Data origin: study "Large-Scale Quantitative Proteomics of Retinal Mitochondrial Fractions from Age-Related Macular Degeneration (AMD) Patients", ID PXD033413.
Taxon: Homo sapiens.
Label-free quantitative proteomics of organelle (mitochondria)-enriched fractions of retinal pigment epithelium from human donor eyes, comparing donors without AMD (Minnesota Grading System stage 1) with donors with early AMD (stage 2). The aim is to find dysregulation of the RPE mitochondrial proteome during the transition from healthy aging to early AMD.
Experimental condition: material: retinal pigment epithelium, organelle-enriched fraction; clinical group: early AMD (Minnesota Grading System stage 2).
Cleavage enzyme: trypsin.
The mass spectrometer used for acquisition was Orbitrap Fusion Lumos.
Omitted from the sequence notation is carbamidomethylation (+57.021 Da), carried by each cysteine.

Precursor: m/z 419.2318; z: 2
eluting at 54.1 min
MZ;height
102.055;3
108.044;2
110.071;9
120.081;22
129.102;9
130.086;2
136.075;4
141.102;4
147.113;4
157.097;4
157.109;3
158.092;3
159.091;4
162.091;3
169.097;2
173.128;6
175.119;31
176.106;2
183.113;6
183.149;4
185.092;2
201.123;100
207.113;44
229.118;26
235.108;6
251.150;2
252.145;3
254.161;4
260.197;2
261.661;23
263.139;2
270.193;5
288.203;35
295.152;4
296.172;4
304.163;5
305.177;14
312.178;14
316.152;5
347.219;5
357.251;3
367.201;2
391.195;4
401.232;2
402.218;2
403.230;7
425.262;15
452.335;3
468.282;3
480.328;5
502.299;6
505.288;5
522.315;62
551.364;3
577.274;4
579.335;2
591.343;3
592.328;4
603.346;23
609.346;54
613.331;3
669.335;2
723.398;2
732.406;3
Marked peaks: 110.071 [Imm-H], 157.097 [internal SP-CO], 157.109 [y1-H2O], 158.092 [y1-NH3], 175.119 [y1], 185.092 [internal SP], 201.123 [a2], 229.118 [b2], 251.150 [internal LH], 261.661 [y4 2+], 295.152 [y2-NH3], 296.172 [y5-H2O 2+], 305.177 [y5 2+], 312.178 [y2], 316.152 [b3], 425.262 [y3], 505.288 [y4-NH3], 522.315 [y4], 609.346 [y5]
Possible sequences:
1) DLSPLHR | almost certain, 98%
PTMs: none
Elemental formula: C36H60N12O11
Calculated monoisotopic mass: 836.4505 Da
Error: -1.7 ppm
Matched intensity: 58%
Bond coverage: 5 of 6
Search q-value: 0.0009
Organism: Homo sapiens
Cleavage: one end was not made by the enzyme